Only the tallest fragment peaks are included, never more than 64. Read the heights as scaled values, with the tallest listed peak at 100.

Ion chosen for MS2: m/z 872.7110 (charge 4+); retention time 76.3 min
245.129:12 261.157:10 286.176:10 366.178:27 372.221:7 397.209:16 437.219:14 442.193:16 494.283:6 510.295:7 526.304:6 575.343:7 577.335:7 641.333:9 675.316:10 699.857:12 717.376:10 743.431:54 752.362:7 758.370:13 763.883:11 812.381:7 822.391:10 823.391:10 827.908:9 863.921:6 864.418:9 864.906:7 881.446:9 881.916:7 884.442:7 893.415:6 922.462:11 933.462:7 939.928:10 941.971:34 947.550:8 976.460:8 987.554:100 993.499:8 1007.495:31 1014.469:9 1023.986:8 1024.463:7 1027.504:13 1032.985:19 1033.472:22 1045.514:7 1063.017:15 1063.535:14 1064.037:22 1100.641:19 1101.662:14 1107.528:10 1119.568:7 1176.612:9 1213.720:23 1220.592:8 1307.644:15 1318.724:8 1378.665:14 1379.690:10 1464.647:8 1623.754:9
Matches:
- SVVTSQENDDAVQHLPTENPIILPFPAIDLSK: very likely, 90%
Modified residues: none
Chemical formula: C155H247N39O52
Error: +7.6 ppm
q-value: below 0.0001
Neutral mass: 3486.815 Da
Ions assigned: 286.176 = b3; 372.221 = y7²⁺; 397.209 = int PAID; 442.193 = int PTEN; 494.283 = y9²⁺; 510.295 = int PAIDL; 526.304 = int PFPAI; 575.343 = y5; 641.333 = int PFPAID; 743.431 = y7; 812.381 = b15²⁺; 987.554 = y9; 1023.986 = b19-H2O²⁺; 1024.463 = b19-NH3²⁺; 1032.985 = b19²⁺; 1100.641 = y10; 1213.720 = y11; 1623.754 = b15

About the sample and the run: The digestion used trypsin. Tandem mass spectra were obtained by HCD.